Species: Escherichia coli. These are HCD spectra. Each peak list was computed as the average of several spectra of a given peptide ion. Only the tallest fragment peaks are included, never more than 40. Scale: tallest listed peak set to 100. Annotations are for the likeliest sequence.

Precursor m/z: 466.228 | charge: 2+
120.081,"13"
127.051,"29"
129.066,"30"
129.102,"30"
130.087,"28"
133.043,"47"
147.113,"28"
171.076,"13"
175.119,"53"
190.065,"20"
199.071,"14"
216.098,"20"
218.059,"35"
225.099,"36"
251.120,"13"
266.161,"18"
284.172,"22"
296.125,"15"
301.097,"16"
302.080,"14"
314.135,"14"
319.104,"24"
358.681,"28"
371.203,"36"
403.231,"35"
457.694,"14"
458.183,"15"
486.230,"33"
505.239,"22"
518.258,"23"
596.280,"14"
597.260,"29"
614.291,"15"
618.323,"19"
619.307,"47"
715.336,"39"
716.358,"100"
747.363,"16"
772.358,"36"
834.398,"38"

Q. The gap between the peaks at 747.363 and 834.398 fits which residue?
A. The peaks are 87.035 apart, matching serine (S) with residue mass 87.032.

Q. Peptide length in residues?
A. 9 residues in total.

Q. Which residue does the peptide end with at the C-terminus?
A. Arginine, symbol R.

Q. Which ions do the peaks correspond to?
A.
- 175.12: y1
- 505.24: y5
- 618.32: y6
- 747.36: y7
- 834.40: y8
- 314.14: b3
- 296.13: b3-H2O

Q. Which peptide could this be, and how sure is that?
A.
* PSELSGGER (99%)

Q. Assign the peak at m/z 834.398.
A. The ion observed at m/z 834.398 is y8. It represents the last 8 residues (SELSGGER), charge 1+.